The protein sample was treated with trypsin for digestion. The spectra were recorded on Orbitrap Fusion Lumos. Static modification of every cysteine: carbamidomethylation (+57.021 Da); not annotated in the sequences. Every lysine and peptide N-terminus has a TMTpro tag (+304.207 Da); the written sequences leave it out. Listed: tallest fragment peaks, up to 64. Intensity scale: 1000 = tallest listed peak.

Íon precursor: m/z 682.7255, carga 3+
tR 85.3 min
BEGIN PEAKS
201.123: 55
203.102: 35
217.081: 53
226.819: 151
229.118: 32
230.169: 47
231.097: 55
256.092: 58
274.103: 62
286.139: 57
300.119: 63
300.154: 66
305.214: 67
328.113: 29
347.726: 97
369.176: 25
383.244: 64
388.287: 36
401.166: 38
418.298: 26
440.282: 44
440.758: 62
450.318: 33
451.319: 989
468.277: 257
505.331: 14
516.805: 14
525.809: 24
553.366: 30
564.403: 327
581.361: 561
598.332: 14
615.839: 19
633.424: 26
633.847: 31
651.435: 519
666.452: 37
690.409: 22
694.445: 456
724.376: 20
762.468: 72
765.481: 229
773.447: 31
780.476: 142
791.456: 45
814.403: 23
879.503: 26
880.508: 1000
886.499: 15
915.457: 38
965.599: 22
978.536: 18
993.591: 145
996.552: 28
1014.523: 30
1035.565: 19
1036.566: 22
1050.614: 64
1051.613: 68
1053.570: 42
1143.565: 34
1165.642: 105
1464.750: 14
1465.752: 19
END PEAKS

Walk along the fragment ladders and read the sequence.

The precursor's neutral mass is 2045.155 Da, given m/z 682.7255 and charge 3+.

y series, C-terminal end first, starting from the mass of water plus a proton (19.018):
y1 451.319: +432.301 = K(+304.21)
y2 564.403: +113.084 = L/I
y3 651.435: +87.032 = S
y4 780.476: +129.041 = E
y6 996.552: +216.076 = tentatively D + T, or E + S, order unknown
y7 1053.570: +57.018 = G
Last y -> MH+ (whole peptide): 992.59 = residues left unassigned

b ladder (N-terminus first), start = proton (1.007):
b1 468.277: +467.270 = Y with the terminal +304.21
b2 581.361: +113.084 = L/I
b3 694.445: +113.084 = L/I
b4 765.481: +71.036 = A
b5 880.508: +115.027 = D
b6 993.591: +113.083 = L/I
b7 1050.614: +57.023 = G
b8 1165.642: +115.028 = D

Joining the ladders at b 1165.642 and y 780.476: 101.05 = T

The sequence assigned to this spectrum is YLLADLGDTESLK, and its computed mass is 2045.154 Da. Caveat: nothing in these steps tells L from I.

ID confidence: almost certain
Explained peaks: {"451.319": "y1", "564.403": "y2", "651.435": "y3", "780.476": "y4", "996.552": "y6", "1053.570": "y7", "468.277": "b1", "581.361": "b2", "694.445": "b3", "765.481": "b4", "880.508": "b5", "993.591": "b6", "1050.614": "b7", "1165.642": "b8", "633.424": "y3-H2O", "762.468": "y4-H2O", "978.536": "y6-H2O", "1035.565": "y7-H2O", "1464.750": "b11-H2O", "440.282": "a1", "553.366": "a2", "666.452": "a3", "965.599": "a6", "201.123": "SL internal", "203.102": "TE-CO internal", "217.081": "DT internal", "229.118": "DL internal", "231.097": "TE internal", "256.092": "GDT-H2O internal", "274.103": "GDT internal", "286.139": "DLG internal", "300.154": "LAD internal", "401.166": "DLGD internal", "305.214": "cleaved tag", "1036.566": "y7-H2O isotope", "1051.613": "b7 isotope", "1465.752": "b11-H2O isotope"}